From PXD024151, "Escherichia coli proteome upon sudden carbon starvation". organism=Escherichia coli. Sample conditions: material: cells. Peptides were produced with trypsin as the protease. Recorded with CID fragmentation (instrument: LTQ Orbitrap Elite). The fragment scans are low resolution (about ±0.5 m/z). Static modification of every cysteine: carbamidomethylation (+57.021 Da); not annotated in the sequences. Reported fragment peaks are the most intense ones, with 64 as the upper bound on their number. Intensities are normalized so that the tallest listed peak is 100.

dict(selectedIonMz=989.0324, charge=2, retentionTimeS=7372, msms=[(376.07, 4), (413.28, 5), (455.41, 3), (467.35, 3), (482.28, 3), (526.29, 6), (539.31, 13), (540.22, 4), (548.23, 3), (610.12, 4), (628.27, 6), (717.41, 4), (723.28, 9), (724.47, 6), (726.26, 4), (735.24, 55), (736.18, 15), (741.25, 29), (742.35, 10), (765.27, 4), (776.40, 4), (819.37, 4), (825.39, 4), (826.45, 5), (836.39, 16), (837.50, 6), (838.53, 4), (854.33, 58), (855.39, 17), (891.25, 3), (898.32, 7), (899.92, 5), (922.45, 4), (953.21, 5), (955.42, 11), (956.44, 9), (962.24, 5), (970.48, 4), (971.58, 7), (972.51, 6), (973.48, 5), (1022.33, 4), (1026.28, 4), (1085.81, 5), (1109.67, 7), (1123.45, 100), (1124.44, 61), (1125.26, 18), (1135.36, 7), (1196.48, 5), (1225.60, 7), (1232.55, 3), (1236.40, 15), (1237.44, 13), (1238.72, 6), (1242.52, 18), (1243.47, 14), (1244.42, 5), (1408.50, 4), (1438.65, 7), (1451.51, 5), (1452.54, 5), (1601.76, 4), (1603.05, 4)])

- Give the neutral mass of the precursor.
  The value is 1976.050 Da, the product of (m/z − 1.00728) and 2.

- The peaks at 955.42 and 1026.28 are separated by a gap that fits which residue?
  For a gap of 70.86, the match is alanine (A), with residue mass 71.04.

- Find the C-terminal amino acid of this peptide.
  Arginine [R].

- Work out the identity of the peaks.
  376.07: y3, 539.31: y4, 735.24: y6, 898.32: y7, 955.42: y8, 1026.28: y9, 1123.45: y10, 1236.40: y11, 1451.51: y13, 726.26: y13++, 526.29: b5, 741.25: b7, 854.33: b8, 1022.33: b10, 1242.52: b12, 1438.65: b14, 1601.76: b15, 723.28: b7-H2O, 836.39: b8-H2O, 1225.60: b12-NH3, 826.45: a8, 540.22: y4 iso1, 736.18: y6 iso1, 742.35: b7 iso1, 837.50: b8-H2O iso1, 855.39: b8 iso1, 1124.44: y10 iso1, 1237.44: y11 iso1, 1243.47: b12 iso1, 1452.54: y13 iso1

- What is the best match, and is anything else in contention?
  * LIDALSQLPAGYPVYSNR, probability 99%

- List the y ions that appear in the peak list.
  y3, y4, y6, y7, y8, y9, y10, y11 and y13.